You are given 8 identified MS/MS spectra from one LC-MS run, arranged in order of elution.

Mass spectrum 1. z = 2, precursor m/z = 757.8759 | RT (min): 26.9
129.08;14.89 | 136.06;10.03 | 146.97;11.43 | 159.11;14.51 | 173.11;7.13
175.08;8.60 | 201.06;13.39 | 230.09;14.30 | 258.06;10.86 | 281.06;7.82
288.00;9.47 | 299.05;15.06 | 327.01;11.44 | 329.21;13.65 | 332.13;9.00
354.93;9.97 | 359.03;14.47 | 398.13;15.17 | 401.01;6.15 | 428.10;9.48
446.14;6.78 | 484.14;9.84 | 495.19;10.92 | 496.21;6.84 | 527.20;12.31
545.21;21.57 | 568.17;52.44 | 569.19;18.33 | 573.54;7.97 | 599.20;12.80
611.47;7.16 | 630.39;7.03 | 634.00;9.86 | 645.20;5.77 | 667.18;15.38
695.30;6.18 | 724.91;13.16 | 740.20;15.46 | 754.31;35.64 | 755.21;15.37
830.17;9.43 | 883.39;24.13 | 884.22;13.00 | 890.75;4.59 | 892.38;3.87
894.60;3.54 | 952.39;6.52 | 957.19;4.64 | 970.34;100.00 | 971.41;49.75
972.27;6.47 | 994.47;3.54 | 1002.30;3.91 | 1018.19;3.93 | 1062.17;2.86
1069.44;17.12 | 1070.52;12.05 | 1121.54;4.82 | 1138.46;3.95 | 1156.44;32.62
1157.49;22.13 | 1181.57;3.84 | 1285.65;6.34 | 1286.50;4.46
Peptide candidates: {"SAAESVSESVPAAGPR": "near certain, 99%"}
Chemical formula: C62H103N19O25
Precursor mass error: -0.0 ppm
Matched intensity: 64%
Annotated peaks: 175.08 = y1 | 329.21 = y3 | 568.17 = y6 | 667.18 = y7 | 754.31 = y8 | 883.39 = y9 | 970.34 = y10 | 1069.44 = y11 | 1156.44 = y12 | 1285.65 = y13 | 159.11 = b2 | 230.09 = b3 | 359.03 = b4 | 446.14 = b5 | 545.21 = b6 | 952.39 = y10-H2O | 1138.46 = y12-H2O | 428.10 = b5-H2O | 527.20 = b6-H2O | 830.17 = b9-H2O | 569.19 = y6 13C | 755.21 = y8 13C | 884.22 = y9 13C | 971.41 = y10 13C | 1070.52 = y11 13C | 1157.49 = y12 13C | 1286.50 = y13 13C

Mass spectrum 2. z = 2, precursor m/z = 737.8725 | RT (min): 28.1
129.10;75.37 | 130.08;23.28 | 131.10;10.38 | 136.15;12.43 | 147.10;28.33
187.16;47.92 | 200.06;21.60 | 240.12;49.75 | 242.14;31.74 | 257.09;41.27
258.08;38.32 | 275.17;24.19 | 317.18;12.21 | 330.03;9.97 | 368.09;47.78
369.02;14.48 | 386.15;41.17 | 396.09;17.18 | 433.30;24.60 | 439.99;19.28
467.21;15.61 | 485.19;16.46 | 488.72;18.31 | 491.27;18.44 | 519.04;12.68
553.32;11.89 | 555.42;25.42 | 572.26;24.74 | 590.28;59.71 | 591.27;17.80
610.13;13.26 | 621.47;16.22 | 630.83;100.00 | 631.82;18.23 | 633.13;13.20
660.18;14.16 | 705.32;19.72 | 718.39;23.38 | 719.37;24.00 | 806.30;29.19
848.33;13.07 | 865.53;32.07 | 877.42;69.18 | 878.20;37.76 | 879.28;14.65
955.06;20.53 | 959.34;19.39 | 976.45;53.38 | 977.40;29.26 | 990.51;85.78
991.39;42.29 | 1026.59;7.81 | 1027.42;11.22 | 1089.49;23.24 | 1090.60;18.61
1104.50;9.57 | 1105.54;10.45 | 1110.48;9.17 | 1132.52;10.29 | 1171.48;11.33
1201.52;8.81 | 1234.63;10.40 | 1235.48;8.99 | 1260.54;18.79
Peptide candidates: {"EGAQVIATDVNETK": "near certain, 99%"}
Chemical formula: C61H103N17O25
Precursor mass error: -0.4 ppm
Matched intensity: 45%
Protein's organism: Xenopus laevis
Annotated peaks: 147.10 = y1 | 491.27 = y4 | 590.28 = y5 | 705.32 = y6 | 806.30 = y7 | 877.42 = y8 | 990.51 = y9 | 1089.49 = y10 | 187.16 = b2 | 386.15 = b4 | 485.19 = b5 | 129.10 = y1-H2O | 572.26 = y5-H2O | 240.12 = b3-H2O | 368.09 = b4-H2O | 467.21 = b5-H2O | 369.02 = b4-H2O 13C | 591.27 = y5 13C | 991.39 = y9 13C | 1090.60 = y10 13C

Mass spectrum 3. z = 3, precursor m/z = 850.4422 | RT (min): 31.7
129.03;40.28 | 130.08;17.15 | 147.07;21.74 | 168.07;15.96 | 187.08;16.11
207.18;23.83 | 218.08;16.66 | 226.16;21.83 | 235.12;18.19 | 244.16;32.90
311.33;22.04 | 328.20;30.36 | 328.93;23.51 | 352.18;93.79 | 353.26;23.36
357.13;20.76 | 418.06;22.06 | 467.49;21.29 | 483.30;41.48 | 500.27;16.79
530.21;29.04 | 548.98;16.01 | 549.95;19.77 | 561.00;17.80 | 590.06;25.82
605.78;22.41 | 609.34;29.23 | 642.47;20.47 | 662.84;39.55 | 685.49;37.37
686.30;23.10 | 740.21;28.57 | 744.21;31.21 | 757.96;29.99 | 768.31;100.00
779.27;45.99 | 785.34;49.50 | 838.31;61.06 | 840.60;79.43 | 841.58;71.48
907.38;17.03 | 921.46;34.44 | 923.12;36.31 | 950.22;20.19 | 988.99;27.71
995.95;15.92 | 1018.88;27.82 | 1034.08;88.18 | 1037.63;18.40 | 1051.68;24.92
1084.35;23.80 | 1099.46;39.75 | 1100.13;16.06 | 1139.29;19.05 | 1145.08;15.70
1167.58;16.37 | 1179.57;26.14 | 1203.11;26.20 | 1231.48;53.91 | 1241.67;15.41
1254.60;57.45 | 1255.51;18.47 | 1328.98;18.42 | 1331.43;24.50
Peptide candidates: {"DVHMPKHPELADKNVPNLHVMK": "very likely, 90%"}
Chemical formula: C112H181N33O31S2
Precursor mass error: +0.2 ppm
Matched intensity: 31%
Annotated peaks: 147.07 = y1 | 838.31 = y7 | 1051.68 = y9 | 1179.57 = y10 | 740.21 = y13++ | 921.46 = y16++ | 1034.08 = y18++ | 1099.46 = y19++ | 779.27 = y20+++ | 352.18 = b3 | 483.30 = b4 | 1018.88 = b18++ | 129.03 = y1-H2O | 1167.58 = b10-NH3 | 187.08 = a2 | 353.26 = b3 13C

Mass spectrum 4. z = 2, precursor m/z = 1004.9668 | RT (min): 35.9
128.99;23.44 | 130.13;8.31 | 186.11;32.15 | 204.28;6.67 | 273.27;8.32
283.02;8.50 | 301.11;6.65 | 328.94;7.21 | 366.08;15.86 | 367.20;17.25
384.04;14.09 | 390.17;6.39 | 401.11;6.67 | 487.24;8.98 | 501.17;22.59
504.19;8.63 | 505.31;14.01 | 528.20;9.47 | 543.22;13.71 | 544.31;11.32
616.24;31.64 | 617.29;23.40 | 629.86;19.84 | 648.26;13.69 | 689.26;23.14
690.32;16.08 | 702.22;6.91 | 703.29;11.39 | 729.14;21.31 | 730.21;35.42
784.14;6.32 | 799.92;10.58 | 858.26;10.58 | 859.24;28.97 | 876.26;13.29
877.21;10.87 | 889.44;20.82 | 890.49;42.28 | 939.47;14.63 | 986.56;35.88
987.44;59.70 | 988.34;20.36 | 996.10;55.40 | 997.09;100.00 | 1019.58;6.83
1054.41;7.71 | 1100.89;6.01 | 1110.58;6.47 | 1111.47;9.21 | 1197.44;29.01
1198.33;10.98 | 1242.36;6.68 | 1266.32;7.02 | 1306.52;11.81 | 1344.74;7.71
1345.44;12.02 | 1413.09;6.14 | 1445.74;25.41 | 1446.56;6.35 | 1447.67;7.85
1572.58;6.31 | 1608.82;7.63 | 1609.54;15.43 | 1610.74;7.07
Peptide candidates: {"QGSQYTFSSIEREEYGK": "near certain, 99%"}
Chemical formula: C87H129N23O32
Precursor mass error: +0.8 ppm
Matched intensity: 22%
Annotated peaks: 204.28 = y2 | 367.20 = y3 | 1110.58 = y9 | 1344.74 = y11 | 1445.74 = y12 | 1608.82 = y13 | 186.11 = b2 | 273.27 = b3 | 401.11 = b4 | 986.56 = b9 | 384.04 = b4-NH3 | 648.26 = b6-NH3 | 996.10 = prec-H2O++ | 1446.56 = y12 13C

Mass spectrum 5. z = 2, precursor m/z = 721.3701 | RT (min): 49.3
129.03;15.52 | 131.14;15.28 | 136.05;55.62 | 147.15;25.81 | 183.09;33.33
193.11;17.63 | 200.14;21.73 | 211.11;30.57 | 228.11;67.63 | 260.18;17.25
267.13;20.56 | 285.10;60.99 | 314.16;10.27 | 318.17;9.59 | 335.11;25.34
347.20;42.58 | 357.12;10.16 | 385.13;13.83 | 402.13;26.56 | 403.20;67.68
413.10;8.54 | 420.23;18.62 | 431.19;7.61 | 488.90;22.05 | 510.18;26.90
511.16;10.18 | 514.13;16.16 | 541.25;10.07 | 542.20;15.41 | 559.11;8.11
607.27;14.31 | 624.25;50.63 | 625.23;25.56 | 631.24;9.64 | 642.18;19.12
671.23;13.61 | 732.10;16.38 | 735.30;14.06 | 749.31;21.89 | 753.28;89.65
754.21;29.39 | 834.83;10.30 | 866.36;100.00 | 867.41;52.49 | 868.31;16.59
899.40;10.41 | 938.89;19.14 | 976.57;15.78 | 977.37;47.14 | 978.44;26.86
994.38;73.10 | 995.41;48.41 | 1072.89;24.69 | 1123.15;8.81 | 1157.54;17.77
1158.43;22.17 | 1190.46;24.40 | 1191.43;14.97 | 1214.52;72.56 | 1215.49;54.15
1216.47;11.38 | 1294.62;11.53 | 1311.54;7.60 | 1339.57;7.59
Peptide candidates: {"LNGYQLENYSLK": "near certain, 99%"}
Chemical formula: C65H100N16O21
Precursor mass error: +0.5 ppm
Matched intensity: 67%
Annotated peaks: 147.15 = y1 | 260.18 = y2 | 347.20 = y3 | 510.18 = y4 | 624.25 = y5 | 753.28 = y6 | 866.36 = y7 | 994.38 = y8 | 1157.54 = y9 | 1214.52 = y10 | 228.11 = b2 | 285.10 = b3 | 129.03 = y1-H2O | 607.27 = y5-NH3 | 735.30 = y6-H2O | 977.37 = y8-NH3 | 1311.54 = y11-NH3 | 211.11 = b2-NH3 | 267.13 = b3-H2O | 431.19 = b4-NH3 | 559.11 = b5-NH3 | 671.23 = b6-H2O | 200.14 = a2 | 420.23 = a4 | 136.05 = Imm-Y | 511.16 = y4 13C | 625.23 = y5 13C | 754.21 = y6 13C | 867.41 = y7 13C | 978.44 = y8-NH3 13C | 995.41 = y8 13C | 1215.49 = y10 13C

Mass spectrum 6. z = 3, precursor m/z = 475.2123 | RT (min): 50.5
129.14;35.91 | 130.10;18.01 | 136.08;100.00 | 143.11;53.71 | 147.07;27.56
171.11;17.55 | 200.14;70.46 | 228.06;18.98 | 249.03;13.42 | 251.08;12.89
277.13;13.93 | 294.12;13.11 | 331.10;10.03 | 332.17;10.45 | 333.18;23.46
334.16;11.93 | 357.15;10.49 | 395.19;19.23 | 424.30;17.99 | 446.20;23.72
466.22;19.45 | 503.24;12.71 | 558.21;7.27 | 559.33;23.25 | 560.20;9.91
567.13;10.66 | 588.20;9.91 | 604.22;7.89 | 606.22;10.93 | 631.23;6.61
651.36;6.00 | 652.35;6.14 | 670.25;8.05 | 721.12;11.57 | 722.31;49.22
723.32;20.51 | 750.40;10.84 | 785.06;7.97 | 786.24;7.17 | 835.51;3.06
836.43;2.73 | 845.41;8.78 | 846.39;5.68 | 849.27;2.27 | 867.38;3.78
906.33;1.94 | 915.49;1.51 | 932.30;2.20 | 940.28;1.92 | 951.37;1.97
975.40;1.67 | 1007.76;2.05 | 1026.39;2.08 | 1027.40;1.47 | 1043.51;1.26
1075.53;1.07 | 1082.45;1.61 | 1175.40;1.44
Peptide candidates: {"GLYSAFDCTATM(+15.99)K": "near certain, 99%"}
Chemical formula: C61H94N14O21S2
Precursor mass error: -0.6 ppm
Matched intensity: 40%
Annotated peaks: 147.07 = y1 | 294.12 = y2 | 395.19 = y3 | 466.22 = y4 | 567.13 = y5 | 670.25 = y6 | 932.30 = y8 | 171.11 = b2 | 129.14 = y1-H2O | 277.13 = y2-NH3 | 652.35 = y6-H2O | 143.11 = a2 | 136.08 = Imm-Y

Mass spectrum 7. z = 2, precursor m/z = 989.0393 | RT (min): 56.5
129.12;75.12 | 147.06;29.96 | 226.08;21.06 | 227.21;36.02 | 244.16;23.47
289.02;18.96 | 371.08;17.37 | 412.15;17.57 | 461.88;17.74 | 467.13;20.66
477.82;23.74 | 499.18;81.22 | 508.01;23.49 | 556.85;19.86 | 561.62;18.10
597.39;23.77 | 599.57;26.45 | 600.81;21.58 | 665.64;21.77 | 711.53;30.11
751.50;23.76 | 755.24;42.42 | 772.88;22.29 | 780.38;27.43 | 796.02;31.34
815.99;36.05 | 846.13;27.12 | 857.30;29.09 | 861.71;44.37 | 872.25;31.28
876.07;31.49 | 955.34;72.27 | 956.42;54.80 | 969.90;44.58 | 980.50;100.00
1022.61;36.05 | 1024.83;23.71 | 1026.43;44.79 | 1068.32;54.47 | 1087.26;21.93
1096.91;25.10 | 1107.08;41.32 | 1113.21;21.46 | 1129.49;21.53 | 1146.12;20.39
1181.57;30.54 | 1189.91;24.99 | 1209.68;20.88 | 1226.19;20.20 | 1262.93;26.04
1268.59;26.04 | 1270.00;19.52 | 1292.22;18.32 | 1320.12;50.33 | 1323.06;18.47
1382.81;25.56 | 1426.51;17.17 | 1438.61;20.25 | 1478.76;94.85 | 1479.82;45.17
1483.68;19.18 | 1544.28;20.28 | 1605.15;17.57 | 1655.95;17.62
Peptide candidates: {"KPDSAPLSLIPNEQQLAR": "very likely, 90%"}
Chemical formula: C86H145N25O28
Precursor mass error: -2.5 ppm
Matched intensity: 27%
Annotated peaks: 955.34 = y8 | 1068.32 = y9 | 1181.57 = y10 | 1268.59 = y11 | 1478.76 = y13 | 226.08 = b2 | 499.18 = b5 | 1022.61 = b10 | 597.39 = y5-H2O | 956.42 = y8 13C | 1479.82 = y13 13C

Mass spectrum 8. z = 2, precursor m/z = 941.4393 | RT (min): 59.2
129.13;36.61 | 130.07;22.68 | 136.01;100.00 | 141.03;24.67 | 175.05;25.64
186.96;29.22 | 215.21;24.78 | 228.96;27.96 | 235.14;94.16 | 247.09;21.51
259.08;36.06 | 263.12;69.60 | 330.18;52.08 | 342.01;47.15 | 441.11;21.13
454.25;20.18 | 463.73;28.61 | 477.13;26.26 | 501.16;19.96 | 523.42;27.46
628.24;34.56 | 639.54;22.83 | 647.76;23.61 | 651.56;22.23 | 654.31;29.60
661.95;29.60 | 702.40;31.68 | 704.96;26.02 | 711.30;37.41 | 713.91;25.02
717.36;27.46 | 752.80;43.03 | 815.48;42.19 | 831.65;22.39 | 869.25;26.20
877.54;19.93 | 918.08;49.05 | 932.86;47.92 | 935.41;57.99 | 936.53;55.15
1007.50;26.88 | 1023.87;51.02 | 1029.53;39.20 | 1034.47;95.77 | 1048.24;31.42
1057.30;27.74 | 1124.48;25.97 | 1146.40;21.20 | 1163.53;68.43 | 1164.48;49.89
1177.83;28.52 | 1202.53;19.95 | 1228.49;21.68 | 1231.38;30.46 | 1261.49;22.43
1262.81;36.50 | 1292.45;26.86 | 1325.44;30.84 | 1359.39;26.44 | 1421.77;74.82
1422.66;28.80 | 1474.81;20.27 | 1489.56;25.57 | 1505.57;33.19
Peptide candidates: {"YVENDGRTVEEETLDL": "near certain, 99%"}
Chemical formula: C79H124N20O33
Precursor mass error: +0.0 ppm
Matched intensity: 25%
Annotated peaks: 247.09 = y2 | 1261.49 = y11 | 263.12 = b2 | 935.41 = b8 | 1034.47 = b9 | 1163.53 = b10 | 1292.45 = b11 | 711.30 = b12++ | 1146.40 = b10-NH3 | 235.14 = a2 | 1164.48 = b10 13C

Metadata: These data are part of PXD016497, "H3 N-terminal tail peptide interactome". The sample is from Xenopus laevis. The study asks why the histone variant H3.3, and in particular its serine 31, is required for Xenopus gastrulation. Biotinylated H3.3 N-terminal tail peptides (wild type, S31A, phospho-mimic S31D) were used as baits in pull-downs from interphase or mitotic Xenopus egg extracts to identify proteins attracted or repelled by the S31 change. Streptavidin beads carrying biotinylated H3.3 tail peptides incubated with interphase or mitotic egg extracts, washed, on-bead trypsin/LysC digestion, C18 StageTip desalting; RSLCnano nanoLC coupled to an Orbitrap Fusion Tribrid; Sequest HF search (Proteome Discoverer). Recorded for this sample: material: egg extract; extract: biotinylated H3.3 N-terminal tail peptide pull-down, streptavidin beads. The enzyme used for digestion was trypsin. Tandem mass spectra were obtained by HCD. MS2 resolution: low (0.5 m/z tolerance).